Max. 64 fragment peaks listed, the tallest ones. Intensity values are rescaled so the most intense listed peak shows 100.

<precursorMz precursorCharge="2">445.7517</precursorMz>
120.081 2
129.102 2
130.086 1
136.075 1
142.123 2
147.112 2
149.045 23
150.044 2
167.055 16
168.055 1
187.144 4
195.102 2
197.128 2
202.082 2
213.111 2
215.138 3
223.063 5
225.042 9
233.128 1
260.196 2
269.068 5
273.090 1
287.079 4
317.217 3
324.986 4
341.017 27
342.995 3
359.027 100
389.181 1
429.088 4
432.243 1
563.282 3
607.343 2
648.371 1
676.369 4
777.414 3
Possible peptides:
1. LTLMDGLK (confidence 0.90)
Modifications: none
Elemental formula: C39H71N9O12S
Error: -6.1 ppm
Explained intensity: 12%
Bond coverage: 7 of 7
Protein's organism: Homo sapiens
Residues whose order the peaks leave open: none
Marked peaks:
y1-H2O 129.102
y1-NH3 130.086
y1 147.112
a2 187.144
b2-H2O 197.128
b2 215.138
y2 260.196
y3 317.217
y4 432.243
y5 563.282
y6 676.369
y7 777.414

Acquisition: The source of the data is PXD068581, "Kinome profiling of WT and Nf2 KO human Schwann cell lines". The sample material stems from Homo sapiens. Cell lysates (1 mg protein) enriched on multiplexed kinase inhibitor beads (MIB), eluted, reduced, alkylated, trypsin digested, desalted; nanoLC C18 120-min gradient, Orbitrap data-dependent HCD MS/MS. Sample conditions: strain: hTERT ipn02.3 2lambda Schwann cell line; material: cultured Schwann cells; genotype: NF2 knockout; clone: NF2 knockout clone 3; medium: DMEM with 10% fetal bovine serum; extract: multiplexed kinase inhibitor bead (MIB) enrichment. enzyme=trypsin. Note that the data were acquired on Q Exactive HF with HCD fragmentation.